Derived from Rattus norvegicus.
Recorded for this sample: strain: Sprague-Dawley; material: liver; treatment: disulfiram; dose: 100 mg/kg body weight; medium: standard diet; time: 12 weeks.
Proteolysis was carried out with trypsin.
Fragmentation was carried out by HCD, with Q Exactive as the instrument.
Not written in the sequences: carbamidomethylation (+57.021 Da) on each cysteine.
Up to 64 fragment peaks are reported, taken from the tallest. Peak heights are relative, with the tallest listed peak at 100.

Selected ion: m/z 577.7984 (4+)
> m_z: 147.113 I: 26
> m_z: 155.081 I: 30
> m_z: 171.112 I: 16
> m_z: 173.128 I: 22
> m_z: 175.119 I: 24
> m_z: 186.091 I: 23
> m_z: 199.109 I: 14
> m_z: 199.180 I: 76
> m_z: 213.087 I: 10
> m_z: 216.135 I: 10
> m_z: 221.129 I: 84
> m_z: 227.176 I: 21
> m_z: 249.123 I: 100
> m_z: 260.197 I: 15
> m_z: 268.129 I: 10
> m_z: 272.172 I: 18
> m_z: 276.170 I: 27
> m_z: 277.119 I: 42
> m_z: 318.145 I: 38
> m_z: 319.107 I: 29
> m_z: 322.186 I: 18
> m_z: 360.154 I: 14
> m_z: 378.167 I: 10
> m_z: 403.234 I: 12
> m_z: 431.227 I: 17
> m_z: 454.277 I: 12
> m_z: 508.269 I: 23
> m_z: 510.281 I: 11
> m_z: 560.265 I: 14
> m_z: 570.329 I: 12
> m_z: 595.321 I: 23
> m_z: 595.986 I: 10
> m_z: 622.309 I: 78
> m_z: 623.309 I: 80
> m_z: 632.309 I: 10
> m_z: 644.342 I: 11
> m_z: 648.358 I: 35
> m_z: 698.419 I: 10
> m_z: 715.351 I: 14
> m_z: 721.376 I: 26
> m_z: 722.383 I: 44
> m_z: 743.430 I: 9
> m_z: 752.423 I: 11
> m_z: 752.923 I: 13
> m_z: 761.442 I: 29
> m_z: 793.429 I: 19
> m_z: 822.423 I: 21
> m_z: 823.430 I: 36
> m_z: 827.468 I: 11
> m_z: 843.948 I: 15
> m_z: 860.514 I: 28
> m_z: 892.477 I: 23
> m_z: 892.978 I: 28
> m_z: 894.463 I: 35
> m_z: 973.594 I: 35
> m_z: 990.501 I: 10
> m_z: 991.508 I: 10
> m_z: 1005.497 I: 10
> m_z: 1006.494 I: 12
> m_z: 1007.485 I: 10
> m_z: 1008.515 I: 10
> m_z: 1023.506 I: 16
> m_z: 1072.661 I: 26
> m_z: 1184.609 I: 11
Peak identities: 147.113 is y1+ +K, 260.197 is y2+ +I, 570.329 is y4+ +YF, 698.419 is y5+ +K, 827.468 is y6+ +E, 1184.609 is y9+ +DEL, 793.429 is y13++, 843.948 is y14++ +T, 892.477 is y15++ +P, 595.321 is y15+++, 644.342 is y16+++ +F, 277.119 is b2+ +FE, 378.167 is b3+ +T, 360.154 is b3-H2O+, 249.123 is a2+, 892.978 is y15++ 13C
Ranked matches:
* FETFPTSVSKDELEKYFIK (confidence 0.99)
Monoisotopic mass: 2307.1675 Da
Precursor mass error: -1.3 ppm
Precursor neutral mass: 2307.164 Da
Order not shown by the fragments: F1-E2, S7-K10, D11-L13, Y16-F17
Further peaks fit a co-eluting peptide: FKPGYLEATVNWFR/3 at m/z 576.64, with 175.119 is y1+, 276.170 is b2+, 322.186 is y2+, 508.269 is y3+, 622.309 is y4+, 721.376 is y5+, 822.423 is y6+